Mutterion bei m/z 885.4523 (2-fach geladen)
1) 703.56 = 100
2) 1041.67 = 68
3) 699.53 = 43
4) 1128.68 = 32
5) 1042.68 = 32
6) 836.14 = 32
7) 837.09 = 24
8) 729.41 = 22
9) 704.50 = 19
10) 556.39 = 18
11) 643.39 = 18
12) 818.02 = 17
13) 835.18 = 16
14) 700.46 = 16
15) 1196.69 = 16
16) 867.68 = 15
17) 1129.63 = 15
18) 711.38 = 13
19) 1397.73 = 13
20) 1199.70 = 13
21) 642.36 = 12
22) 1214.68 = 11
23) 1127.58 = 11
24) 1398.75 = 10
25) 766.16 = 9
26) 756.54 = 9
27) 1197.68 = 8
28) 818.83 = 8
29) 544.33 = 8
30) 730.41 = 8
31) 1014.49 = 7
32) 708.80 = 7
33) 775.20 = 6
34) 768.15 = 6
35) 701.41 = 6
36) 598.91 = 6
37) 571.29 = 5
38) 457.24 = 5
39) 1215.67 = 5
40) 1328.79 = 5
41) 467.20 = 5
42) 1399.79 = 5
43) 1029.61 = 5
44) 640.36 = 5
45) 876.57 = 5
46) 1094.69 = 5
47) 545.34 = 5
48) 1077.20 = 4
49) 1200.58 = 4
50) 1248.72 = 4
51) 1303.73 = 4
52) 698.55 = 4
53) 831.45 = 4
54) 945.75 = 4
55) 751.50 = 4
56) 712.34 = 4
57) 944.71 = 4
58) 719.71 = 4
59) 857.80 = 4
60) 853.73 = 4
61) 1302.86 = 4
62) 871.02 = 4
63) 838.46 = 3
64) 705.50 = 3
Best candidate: AVAEAEASPGMLSPAQIK (almost certain, 99%)
Chemical formula: C76H128N20O26S
Monoisotopic mass: 1768.9029 Da
Bonds covered: 8 of 17
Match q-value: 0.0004
Protein: Uncharacterized protein (CHLRE_02g087600v5, A0A2K3E133)
Location: 724-741
Taxon: Chlamydomonas reinhardtii
Assigned peaks: 556.39 = y5, 643.39 = y6, 756.54 = y7, 944.71 = y9, 1041.67 = y10, 1128.68 = y11, 1199.70 = y12, 1328.79 = y13, 571.29 = b6, 642.36 = b7, 729.41 = b8, 1014.49 = b11, 1127.58 = b12, 1214.68 = b13, 711.38 = b8-H2O, 1196.69 = b13-H2O, 876.57 = prec-H2O^2, 730.41 = b8 isotope, 1042.68 = y10 isotope, 1129.63 = y11 isotope, 1197.68 = b13-H2O isotope, 1200.58 = y12 isotope, 1215.67 = b13 isotope

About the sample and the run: Biological source: Chlamydomonas reinhardtii. Native lysis (liquid N2 grinding, freeze-thaw, NP40 buffer, sonication) or CelLytic PN nuclear extraction; SEC (BioSep-SEC-s4000) or mixed-bed ion exchange (PolyWAX-PolyWAX-PolyCAT); trypsin digestion (SP3 or in solution); C18 desalting; 75 min topspeed CID LC-MS/MS on Orbitrap Fusion or Fusion Lumos. Experimental condition: run type: fraction series; strain: UTEX 2337 (cell wall-less); material: whole cells; extract: nuclear extract (CelLytic PN kit); method: size exclusion fractionation (BioSep-SEC-s4000), Orbitrap Fusion; fraction: 34. Proteins were cut into peptides with trypsin. Expect fragment mass errors of up to 0.5 m/z.